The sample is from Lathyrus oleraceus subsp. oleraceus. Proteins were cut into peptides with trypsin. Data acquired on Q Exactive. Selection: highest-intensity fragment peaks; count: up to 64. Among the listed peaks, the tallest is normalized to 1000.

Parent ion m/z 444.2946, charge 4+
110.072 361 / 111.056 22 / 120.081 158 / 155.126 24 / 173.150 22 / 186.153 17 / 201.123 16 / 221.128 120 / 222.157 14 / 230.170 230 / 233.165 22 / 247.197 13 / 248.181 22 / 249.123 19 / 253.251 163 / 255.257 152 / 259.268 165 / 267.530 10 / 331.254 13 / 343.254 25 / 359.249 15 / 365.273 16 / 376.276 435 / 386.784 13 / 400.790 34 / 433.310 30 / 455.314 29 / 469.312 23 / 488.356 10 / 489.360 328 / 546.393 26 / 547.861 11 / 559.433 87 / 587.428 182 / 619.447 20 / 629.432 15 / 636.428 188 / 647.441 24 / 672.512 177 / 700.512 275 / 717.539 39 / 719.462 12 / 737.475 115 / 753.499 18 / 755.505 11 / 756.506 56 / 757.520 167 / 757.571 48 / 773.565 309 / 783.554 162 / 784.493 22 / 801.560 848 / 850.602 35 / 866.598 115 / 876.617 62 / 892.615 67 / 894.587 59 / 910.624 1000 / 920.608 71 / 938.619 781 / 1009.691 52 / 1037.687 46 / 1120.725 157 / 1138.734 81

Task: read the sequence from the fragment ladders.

Charge 4+ and m/z 444.2946 put the neutral mass of the precursor at 1773.149 Da.

Stepping through the y ions from the C-terminus, beginning from water plus a proton (19.018):
y1 376.276: +357.258 = K(+229.16)
y2 489.360: +113.084 = L/I
y3 636.428: +147.068 = F
y4 737.475: +101.047 = T
MH+ minus the last y ion: 1036.68 = an unresolved gap

b ions in order from the N-terminus, measured from a proton (1.007):
b1 587.428: +586.421 = K(+229.16) with the terminal +229.16
b2 700.512: +113.084 = L/I
b3 801.560: +101.048 = T
b4 938.619: +137.059 = H
b5 1037.687: +99.068 = V
b6 1138.734: +101.047 = T
From the end of the b ladder to the whole peptide (MH+, less water): 617.41 = an unresolved gap

Answer: the peptide is [TMT6plex]-K[TMT6plex]LTHVTFLK[TMT6plex], with calculated mass 1773.149 Da. Telling L from I takes more than these masses.

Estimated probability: 99%
Fragment assignments:
- 376.276: y1
- 489.360: y2
- 636.428: y3
- 737.475: y4
- 587.428: b1
- 700.512: b2
- 801.560: b3
- 938.619: b4
- 1037.687: b5
- 1138.734: b6
- 359.249: y1-NH3
- 719.462: y4-H2O
- 783.554: b3-H2O
- 920.608: b4-H2O
- 1120.725: b6-H2O
- 559.433: a1
- 672.512: a2
- 773.565: a3
- 910.624: a4
- 1009.691: a5
- 201.123: internal-VT
- 221.128: internal-TF-CO
- 249.123: internal-TF
- 110.072: H immonium
- 120.081: F immonium
- 230.170: cleaved tag